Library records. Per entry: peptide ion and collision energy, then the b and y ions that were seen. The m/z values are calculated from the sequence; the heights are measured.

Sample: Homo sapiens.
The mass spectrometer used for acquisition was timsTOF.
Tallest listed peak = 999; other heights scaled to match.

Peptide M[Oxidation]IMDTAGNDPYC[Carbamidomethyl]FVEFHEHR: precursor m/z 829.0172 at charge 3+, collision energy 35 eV
```text
m=261.1267;h=478 "b2"
m=392.1672;h=999 "b3"
m=507.1942;h=490 "b4"
m=550.7672;h=364 "y8(2+)"
m=578.2794;h=145 "y4"
m=608.2418;h=509 "b5"
m=725.3478;h=521 "y5"
m=736.3004;h=434 "b7"
m=760.8406;h=773 "y11(2+)"
m=854.3904;h=490 "y6"
m=903.8863;h=578 "y14(2+)"
m=939.4048;h=716 "y15(2+)"
m=989.9286;h=892 "y16(2+)"
m=1047.4421;h=521 "y17(2+)"
m=1112.9624;h=685 "y18(2+)"
m=1155.9663;h=408 "b19(2+)"
```

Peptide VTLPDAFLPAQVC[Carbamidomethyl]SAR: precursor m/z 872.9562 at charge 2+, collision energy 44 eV
```text
m=493.2188;h=438 "y4"
m=592.2872;h=761 "y5"
m=720.3458;h=323 "y6"
m=744.3926;h=257 "b7"
m=857.4767;h=361 "b8"
m=888.4356;h=999 "y8"
m=1148.5881;h=628 "y10"
m=1334.6521;h=438 "y12"
```

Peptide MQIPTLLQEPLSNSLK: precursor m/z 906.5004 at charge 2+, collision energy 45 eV
```text
m=260.1064;h=530 "b2"
m=260.1969;h=427 "y2"
m=373.1904;h=734 "b3"
m=461.2718;h=602 "y4"
m=661.3879;h=126 "y6"
m=684.3749;h=373 "b6"
m=758.4407;h=60 "y7"
m=887.4833;h=999 "y8"
m=1015.5419;h=457 "y9"
m=1054.5602;h=470 "b9"
m=1128.6259;h=132 "y10"
m=1439.8104;h=536 "y13"
m=1552.8945;h=307 "y14"
```

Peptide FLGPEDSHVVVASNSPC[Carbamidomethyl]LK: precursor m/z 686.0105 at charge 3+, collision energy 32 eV
```text
m=318.1812;h=462 "b3"
m=403.1973;h=363 "y7(2+)"
m=420.2275;h=426 "y3"
m=438.7158;h=500 "y8(2+)"
m=442.2009;h=222 "b8(2+)"
m=491.7351;h=33 "b9(2+)"
m=517.2803;h=651 "y4"
m=541.2693;h=303 "b10(2+)"
m=544.2766;h=348 "b5"
m=604.3123;h=240 "y5"
m=655.8479;h=429 "y12(2+)"
m=659.3035;h=248 "b6"
m=718.3552;h=377 "y6"
m=805.3873;h=263 "y7"
m=821.3987;h=211 "y15(2+)"
m=869.9250;h=292 "y16(2+)"
m=876.4244;h=426 "y8"
m=883.3945;h=322 "b8"
m=898.4358;h=999 "y17(2+)"
m=898.9172;h=381 "b17(2+)"
m=954.9778;h=233 "y18(2+)"
m=955.4593;h=366 "b18(2+)"
m=975.4928;h=240 "y9"
m=1074.5612;h=252 "y10"
m=1173.6296;h=292 "y11"
```

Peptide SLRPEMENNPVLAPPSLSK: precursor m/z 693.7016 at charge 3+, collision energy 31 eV
```text
m=536.2480;h=999 "b9(2+)"
m=584.7744;h=354 "b10(2+)"
m=628.3665;h=512 "y6"
m=699.4036;h=569 "y7"
m=812.4876;h=145 "y8"
m=1008.6088;h=70 "y10"
m=1071.4888;h=183 "b9"
```

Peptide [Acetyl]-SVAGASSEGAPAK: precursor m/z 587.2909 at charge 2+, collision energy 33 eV
```text
m=315.2027;h=672 "y3"
m=386.2398;h=486 "y4"
m=443.2613;h=725 "y5"
m=659.3359;h=398 "y7"
m=731.3206;h=999 "b8"
m=746.3679;h=203 "y8"
m=788.3421;h=822 "b9"
m=859.3792;h=787 "b10"
m=1027.4691;h=654 "b12"
```

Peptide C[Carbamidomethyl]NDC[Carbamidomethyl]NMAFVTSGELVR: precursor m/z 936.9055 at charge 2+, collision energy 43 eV
```text
m=387.2714;h=847 "y3"
m=573.3355;h=685 "y5"
m=660.3675;h=552 "y6"
m=664.1814;h=314 "b5"
m=761.4152;h=561 "y7"
m=860.4836;h=999 "y8"
m=1007.5520;h=875 "y9"
m=1078.5891;h=476 "y10"
```

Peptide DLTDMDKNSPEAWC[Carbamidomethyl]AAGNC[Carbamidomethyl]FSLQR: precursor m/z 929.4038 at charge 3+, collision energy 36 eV
```text
m=416.2616;h=676 "y3"
m=462.7214;h=436 "y7(2+)"
m=503.2936;h=556 "y4"
m=526.7507;h=879 "y9(2+)"
m=562.2693;h=999 "y10(2+)"
m=576.2334;h=278 "b5"
m=623.7664;h=661 "b11(2+)"
m=659.2850;h=548 "b12(2+)"
m=691.2603;h=75 "b6"
m=735.3243;h=743 "y12(2+)"
m=752.3246;h=473 "b13(2+)"
m=810.3927;h=406 "y6"
m=819.3553;h=210 "b7"
m=867.8585;h=488 "b15(2+)"
m=883.8905;h=714 "y15(2+)"
m=903.3771;h=781 "b16(2+)"
m=924.4356;h=871 "y7"
m=927.4065;h=481 "y16(2+)"
m=933.3982;h=315 "b8"
m=981.4571;h=383 "y8"
m=988.9093;h=691 "b18(2+)"
m=1020.4302;h=315 "b9"
m=1048.4755;h=308 "y18(2+)"
m=1052.4941;h=623 "y9"
m=1068.9246;h=285 "b19(2+)"
m=1123.5312;h=83 "y10"
m=1142.4589;h=315 "b20(2+)"
m=1229.0227;h=511 "y21(2+)"
m=1283.5620;h=338 "y11"
m=1317.5627;h=135 "b12"
m=1503.6421;h=90 "b13"
```